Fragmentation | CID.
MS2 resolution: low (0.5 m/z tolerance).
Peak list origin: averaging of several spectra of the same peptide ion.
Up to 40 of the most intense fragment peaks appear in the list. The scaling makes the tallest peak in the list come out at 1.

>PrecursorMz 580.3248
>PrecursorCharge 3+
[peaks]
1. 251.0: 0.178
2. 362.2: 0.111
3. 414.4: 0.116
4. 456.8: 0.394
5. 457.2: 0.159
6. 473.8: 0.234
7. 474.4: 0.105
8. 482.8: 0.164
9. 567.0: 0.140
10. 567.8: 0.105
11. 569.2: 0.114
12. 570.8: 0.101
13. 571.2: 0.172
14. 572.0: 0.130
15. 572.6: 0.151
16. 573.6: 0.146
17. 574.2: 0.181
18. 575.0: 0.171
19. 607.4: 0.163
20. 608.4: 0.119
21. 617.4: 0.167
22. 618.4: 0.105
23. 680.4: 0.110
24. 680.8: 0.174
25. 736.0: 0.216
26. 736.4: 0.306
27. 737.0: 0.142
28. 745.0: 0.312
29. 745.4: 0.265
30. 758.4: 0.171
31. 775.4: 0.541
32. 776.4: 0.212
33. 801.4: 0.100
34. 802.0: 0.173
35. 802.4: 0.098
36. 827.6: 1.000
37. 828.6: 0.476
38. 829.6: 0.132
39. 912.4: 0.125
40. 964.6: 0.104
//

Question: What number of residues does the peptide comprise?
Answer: Peptide length = 15 residues.

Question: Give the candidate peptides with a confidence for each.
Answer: HLEINPAHPIVETLR (99%)

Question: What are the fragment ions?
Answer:
y7+	827.6
b7+	775.4
y7+ 13C	828.6
b8++	456.8
y13++	745.0
b7+ 13C	776.4
y5+	617.4
y8++	482.8
b5+	607.4
y10++	567.0
b8+	912.4
y7++	414.4
b3-H2O+	362.2
y12++	680.4
y8+	964.6
y14++	801.4

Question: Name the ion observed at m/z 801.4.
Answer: Identity of m/z 801.4: y14++ - the last 14 residues (LEINPAHPIVETLR), charge 2+.